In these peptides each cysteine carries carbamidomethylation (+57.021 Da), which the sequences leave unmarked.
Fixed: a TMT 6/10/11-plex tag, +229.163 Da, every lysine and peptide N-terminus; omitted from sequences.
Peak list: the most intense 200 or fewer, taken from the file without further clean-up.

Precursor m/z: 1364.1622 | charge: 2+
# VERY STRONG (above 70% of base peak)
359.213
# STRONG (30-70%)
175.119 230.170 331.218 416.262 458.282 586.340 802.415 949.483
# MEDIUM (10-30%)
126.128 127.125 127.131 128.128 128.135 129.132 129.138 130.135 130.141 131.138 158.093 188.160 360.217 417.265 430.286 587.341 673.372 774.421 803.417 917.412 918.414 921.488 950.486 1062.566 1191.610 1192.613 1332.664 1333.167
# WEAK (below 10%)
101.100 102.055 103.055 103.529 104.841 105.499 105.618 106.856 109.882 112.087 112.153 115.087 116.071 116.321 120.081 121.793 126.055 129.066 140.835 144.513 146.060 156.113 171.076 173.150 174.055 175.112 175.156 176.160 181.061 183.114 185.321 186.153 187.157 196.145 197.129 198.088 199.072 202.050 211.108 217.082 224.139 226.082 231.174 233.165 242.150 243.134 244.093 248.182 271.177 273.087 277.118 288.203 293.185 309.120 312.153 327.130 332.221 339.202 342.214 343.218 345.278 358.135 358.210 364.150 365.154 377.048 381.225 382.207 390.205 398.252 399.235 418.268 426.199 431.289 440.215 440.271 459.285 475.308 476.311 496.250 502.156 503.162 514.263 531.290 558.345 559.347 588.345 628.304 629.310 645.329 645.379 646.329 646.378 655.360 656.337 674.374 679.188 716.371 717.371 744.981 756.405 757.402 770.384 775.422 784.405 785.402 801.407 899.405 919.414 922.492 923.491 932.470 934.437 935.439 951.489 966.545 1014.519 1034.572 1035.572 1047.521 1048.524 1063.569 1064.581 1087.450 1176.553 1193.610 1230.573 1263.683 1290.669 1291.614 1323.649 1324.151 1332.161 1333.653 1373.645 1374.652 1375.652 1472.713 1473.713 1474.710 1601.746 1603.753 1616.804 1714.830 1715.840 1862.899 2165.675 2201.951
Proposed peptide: EVQSEFIEVM[Oxidation]NEIW[Dioxidation]ANDQIR 0.90
Calculated mass: 2726.3061 Da; Precursor mass error: +1.4 ppm; Share of listed intensity explained: 85%; Bond coverage: 17 of 19; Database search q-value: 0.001; Protein: Trifunctional enzyme subunit alpha, mitochondrial (Hadha, Q8BMS1); Protein positions: 67-86; Organism: Mus musculus; Precursor neutral mass: 2726.310 Da; Stretches of unproven order: M10-E12
Annotation:
m/z 102.055: imm. E
m/z 112.087: imm. R-NH3
m/z 120.081: imm. F
m/z 126.128: reporter ion
m/z 127.125: reporter ion
m/z 127.131: reporter ion
m/z 128.128: reporter ion
m/z 128.135: reporter ion
m/z 129.132: reporter ion
m/z 129.138: reporter ion
m/z 130.135: reporter ion
m/z 130.141: reporter ion
m/z 131.138: reporter ion
m/z 158.093: y1-NH3
m/z 175.119: y1
m/z 199.072: int. SE-H2O
m/z 217.082: int. SE
m/z 226.082: int. NE-H2O
m/z 230.170: cleaved tag
m/z 231.174: cleaved tag M+1
m/z 242.150: int. QI
m/z 243.134: int. IE
m/z 244.093: int. NE
m/z 271.177: y2-NH3
m/z 277.118: int. EF
m/z 288.203: y2
m/z 331.218: a1
m/z 332.221: a1 M+1
m/z 358.135: int. NDQ
m/z 359.213: b1
m/z 360.217: b1 M+1
m/z 364.150: int. SEF
m/z 390.205: int. EFI
m/z 398.252: y3-H2O
m/z 399.235: y3-NH3
m/z 416.262: y3
m/z 417.265: y3 M+1
m/z 418.268: y3 M+2
m/z 430.286: a2
m/z 431.289: a2 M+1
m/z 440.271: b2-H2O
m/z 458.282: b2
m/z 459.285: b2 M+1
m/z 514.263: y4-NH3
m/z 531.290: y4
m/z 558.345: a3
m/z 559.347: a3 M+1
m/z 586.340: b3
m/z 587.341: b3 M+1
m/z 588.345: b3 M+2
m/z 628.304: y5-NH3
m/z 629.310: y5-NH3 M+1
m/z 645.329: y5
m/z 645.379: a4
m/z 646.329: y5 M+1
m/z 646.378: a4 M+1
m/z 655.360: b4-H2O
m/z 673.372: b4
m/z 674.374: b4 M+1
m/z 716.371: y6
m/z 717.371: y6 M+1
m/z 774.421: a5
m/z 775.422: a5 M+1
m/z 784.405: b5-H2O
m/z 785.402: b5-H2O M+1
m/z 802.415: b5
m/z 803.417: b5 M+1
m/z 917.412: y7-NH3
m/z 918.414: y7-NH3 M+1
m/z 919.414: y7-NH3 M+2
m/z 921.488: a6
m/z 922.492: a6 M+1
m/z 923.491: a6 M+2
m/z 934.437: y7
m/z 935.439: y7 M+1
m/z 949.483: b6
m/z 950.486: b6 M+1
m/z 951.489: b6 M+2
m/z 1034.572: a7
m/z 1035.572: a7 M+1
m/z 1047.521: y8
m/z 1048.524: y8 M+1
m/z 1062.566: b7
m/z 1063.569: b7 M+1
m/z 1064.581: b7 M+2
m/z 1191.610: b8
m/z 1192.613: b8 M+1
m/z 1193.610: b8 M+2
m/z 1290.669: b9
m/z 1332.161: p-CH4SO^2
m/z 1373.645: y11-CH4SO
m/z 1374.652: y11-CH4SO M+1
m/z 1375.652: y11-CH4SO M+2
m/z 1472.713: y12-CH4SO
m/z 1473.713: y12-CH4SO M+1
m/z 1474.710: y12-CH4SO M+2
m/z 1616.804: b12-CH4SO
m/z 1714.830: y14-CH4SO
m/z 1715.840: y14-CH4SO M+1

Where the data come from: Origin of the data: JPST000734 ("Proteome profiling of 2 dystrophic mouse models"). Sample source (organism): Mus musculus. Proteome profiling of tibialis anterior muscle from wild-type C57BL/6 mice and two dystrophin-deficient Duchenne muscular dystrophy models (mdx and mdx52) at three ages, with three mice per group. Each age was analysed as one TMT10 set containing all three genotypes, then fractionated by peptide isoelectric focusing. Sample details: strain: C57BL/6 background; material: tibialis anterior muscle; health: mixed: healthy and Duchenne muscular dystrophy models; multiplexed genotypes: wild type, mdx, mdx52 (3 mice each); fraction: IEF fraction 10. Digest: trypsin. Spectra were acquired by HCD fragmentation; the instrument was Q Exactive.